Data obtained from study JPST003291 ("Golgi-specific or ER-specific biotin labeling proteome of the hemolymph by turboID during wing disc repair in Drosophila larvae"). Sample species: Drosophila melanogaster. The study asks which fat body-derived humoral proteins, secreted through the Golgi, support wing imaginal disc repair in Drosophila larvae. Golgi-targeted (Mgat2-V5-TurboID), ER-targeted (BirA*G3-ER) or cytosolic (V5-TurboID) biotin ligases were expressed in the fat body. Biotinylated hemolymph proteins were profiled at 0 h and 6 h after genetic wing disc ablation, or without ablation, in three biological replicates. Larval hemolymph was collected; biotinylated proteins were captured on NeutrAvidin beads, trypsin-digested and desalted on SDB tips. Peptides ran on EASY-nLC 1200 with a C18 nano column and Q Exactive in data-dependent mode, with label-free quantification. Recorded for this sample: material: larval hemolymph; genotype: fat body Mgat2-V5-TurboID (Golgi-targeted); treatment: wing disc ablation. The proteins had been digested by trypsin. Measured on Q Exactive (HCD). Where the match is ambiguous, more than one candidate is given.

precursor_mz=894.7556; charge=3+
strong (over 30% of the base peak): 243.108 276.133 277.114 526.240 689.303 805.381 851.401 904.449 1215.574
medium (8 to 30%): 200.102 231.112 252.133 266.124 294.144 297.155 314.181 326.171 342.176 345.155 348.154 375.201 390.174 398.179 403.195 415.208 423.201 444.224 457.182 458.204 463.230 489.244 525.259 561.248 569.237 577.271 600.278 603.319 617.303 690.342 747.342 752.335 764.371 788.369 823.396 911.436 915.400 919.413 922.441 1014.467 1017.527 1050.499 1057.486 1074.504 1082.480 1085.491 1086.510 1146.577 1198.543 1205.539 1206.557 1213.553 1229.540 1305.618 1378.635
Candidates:
1. GGQVFQFFYMVYPYHQPEVAQF (99%)
Monoisotopic mass: 2681.2413 Da; Mass error: +1.4 ppm; Intensity explained: 50%; Bonds covered: 12 of 21; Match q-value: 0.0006; Protein: Larval serum protein 2 (Lsp2, Q24388); Position in protein: 621-642; Neutral mass: 2681.245 Da
Annotated peaks:
m/z 243.11: b(3)
m/z 276.13: y(2)-18
m/z 277.11: y(2)-17
m/z 294.14: y(2)
m/z 314.18: a(4)
m/z 326.17: internal PEV
m/z 342.18: b(4)
m/z 348.15: y(3)-17
m/z 375.20: internal QVF
m/z 398.18: internal PYH
m/z 423.20: internal FQF
m/z 458.20: internal FFY
m/z 489.24: b(5)
m/z 526.24: internal PYHQ
m/z 600.28: b(6)-17
m/z 617.30: b(6)
m/z 690.34: y(6)
m/z 747.34: b(7)-17
m/z 752.34: internal PYHQPE
m/z 764.37: b(7)
m/z 911.44: b(8)
m/z 1074.50: b(9)
m/z 1198.54: y(10)-17
m/z 1205.54: b(10)
m/z 1215.57: y(10)
m/z 1378.64: y(11)